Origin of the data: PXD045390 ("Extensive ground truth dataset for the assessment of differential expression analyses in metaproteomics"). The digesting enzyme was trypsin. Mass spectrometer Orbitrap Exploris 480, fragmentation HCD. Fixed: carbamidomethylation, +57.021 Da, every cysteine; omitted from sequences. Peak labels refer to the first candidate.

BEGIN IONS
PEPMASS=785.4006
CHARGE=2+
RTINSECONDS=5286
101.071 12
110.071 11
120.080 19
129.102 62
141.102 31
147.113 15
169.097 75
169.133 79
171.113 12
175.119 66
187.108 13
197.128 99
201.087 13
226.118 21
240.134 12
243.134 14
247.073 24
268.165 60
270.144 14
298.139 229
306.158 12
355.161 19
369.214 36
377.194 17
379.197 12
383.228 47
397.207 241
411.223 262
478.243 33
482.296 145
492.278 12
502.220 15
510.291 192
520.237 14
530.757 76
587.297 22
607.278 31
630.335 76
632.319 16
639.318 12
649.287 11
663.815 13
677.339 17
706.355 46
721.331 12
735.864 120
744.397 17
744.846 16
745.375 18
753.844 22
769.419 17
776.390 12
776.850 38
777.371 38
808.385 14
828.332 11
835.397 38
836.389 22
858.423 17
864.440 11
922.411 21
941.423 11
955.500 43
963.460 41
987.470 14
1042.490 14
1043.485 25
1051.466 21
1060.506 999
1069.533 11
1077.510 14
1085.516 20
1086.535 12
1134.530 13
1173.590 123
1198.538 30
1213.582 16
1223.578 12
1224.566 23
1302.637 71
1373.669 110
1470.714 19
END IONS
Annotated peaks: 101.071 -> immonium Q, 141.102 -> internal PA-CO, 169.097 -> internal PA, 169.133 -> a2, 175.119 -> y1, 197.128 -> b2, 201.087 -> internal AE, 226.118 -> internal PQ, 243.134 -> internal EL, 268.165 -> b3, 298.139 -> internal PAE, 306.158 -> y2, 355.161 -> internal PQE, 369.214 -> a4, 377.194 -> y3, 379.197 -> b4-H2O, 397.207 -> b4, 411.223 -> internal PAEL, 478.243 -> y4, 482.296 -> a5, 492.278 -> b5-H2O, 510.291 -> b5, 530.757 -> y9^2+, 587.297 -> y10^2+, 706.355 -> y6, 735.864 -> y13^2+, 776.390 -> precursor-H2O^2+, 835.397 -> y7, 864.440 -> b8, 963.460 -> y8, 1042.490 -> y9-H2O, 1043.485 -> y9-NH3, 1060.506 -> y9, 1173.590 -> y10, 1302.637 -> y11, 1373.669 -> y12, 1470.714 -> y13
Candidate: VPAELPQEVETAMR
Probability: 99%
Could also be: none close
Share of listed intensity explained: 78%
Cleavages seen: 12 of 13
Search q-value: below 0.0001
Order not fixed by the main ion series: V9-E10